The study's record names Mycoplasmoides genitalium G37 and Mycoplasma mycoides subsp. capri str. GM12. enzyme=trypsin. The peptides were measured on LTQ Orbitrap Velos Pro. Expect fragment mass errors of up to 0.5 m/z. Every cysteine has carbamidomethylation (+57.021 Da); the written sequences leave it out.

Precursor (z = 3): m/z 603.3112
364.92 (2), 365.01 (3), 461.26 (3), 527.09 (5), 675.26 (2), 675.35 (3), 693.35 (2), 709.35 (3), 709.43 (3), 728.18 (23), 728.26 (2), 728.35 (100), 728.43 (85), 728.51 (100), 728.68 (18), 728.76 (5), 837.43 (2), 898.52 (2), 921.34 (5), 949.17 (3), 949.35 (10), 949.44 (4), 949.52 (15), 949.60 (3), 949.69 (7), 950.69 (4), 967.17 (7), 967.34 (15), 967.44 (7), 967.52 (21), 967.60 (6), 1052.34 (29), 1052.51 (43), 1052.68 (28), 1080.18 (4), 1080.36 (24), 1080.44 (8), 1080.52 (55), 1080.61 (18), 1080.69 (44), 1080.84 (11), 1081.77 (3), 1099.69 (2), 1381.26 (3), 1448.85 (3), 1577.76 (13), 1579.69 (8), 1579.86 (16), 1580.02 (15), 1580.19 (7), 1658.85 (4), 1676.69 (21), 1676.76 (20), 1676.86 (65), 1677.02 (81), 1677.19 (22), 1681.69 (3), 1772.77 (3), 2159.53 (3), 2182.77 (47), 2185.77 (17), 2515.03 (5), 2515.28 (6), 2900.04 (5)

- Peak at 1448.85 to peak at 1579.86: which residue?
  They sit 131.01 apart, and that matches methionine (M) (residue mass 131.04).

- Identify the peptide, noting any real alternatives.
  MPMVLHGGSGIPQEQVK, 0.99

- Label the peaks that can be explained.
  * 365.01 = y6++
* 675.35 = y13++
* 709.35 = b6+
* 728.35 = y6+
* 898.52 = y8+
* 949.52 = b10-H2O+
* 967.52 = b10+
* 1080.52 = b11+
* 1099.69 = y11+
* 1448.85 = y14+
* 1579.86 = y15+
* 1658.85 = y16-H2O+
* 1677.02 = y16+

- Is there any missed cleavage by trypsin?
  No, none.

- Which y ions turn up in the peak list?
  y6, y8, y11, y13, y14, y15 and y16.

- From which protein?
  Fructose-1,6-bisphosphate aldolase, class II (fba, A0AAE2JTJ6, Mycoplasma mycoides), residues 209 to 225.

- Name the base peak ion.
  For m/z 728.35, the assignment is y6+: the last 6 residues (PQEQVK), charge 1+.